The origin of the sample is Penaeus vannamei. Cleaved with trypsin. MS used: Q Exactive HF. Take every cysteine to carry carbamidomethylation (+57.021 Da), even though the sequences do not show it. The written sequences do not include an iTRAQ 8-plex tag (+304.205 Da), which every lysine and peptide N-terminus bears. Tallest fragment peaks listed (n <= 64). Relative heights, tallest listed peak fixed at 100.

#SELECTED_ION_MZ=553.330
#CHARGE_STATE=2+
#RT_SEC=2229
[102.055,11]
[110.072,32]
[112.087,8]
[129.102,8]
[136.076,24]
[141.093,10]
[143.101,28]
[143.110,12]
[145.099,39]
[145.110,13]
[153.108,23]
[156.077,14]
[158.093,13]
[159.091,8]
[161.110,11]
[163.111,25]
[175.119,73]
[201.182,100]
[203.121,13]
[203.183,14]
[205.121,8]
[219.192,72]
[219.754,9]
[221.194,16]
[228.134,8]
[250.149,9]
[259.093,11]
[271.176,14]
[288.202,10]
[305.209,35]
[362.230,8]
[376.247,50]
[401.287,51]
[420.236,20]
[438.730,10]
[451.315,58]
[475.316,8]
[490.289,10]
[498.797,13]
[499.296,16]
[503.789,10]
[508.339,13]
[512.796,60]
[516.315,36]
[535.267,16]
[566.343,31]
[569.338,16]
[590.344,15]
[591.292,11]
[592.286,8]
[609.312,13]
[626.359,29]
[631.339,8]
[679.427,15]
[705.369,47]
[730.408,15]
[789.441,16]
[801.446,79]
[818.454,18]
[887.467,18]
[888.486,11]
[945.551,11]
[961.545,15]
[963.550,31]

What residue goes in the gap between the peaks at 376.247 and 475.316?
Taking the difference yields 99.069, in agreement with valine (V), residue mass 99.068.

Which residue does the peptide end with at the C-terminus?
R (arginine).

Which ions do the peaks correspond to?
112.087 Imm-R-NH3, 158.093 y1-NH3, 175.119 y1, 250.149 y4-NH3++, 271.176 y2-NH3, 288.202 y2, 305.209 whole tag, 376.247 b1, 401.287 y3, 475.316 b2, 516.315 y4, 590.344 b3, 631.339 y5, 705.369 b4, 730.408 y6, 818.454 b5

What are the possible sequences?
AVDDLIR
Confidence: 0.99

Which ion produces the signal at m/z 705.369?
The signal at m/z 705.369 corresponds to b4, namely the first 4 residues (AVDD), charge 1+.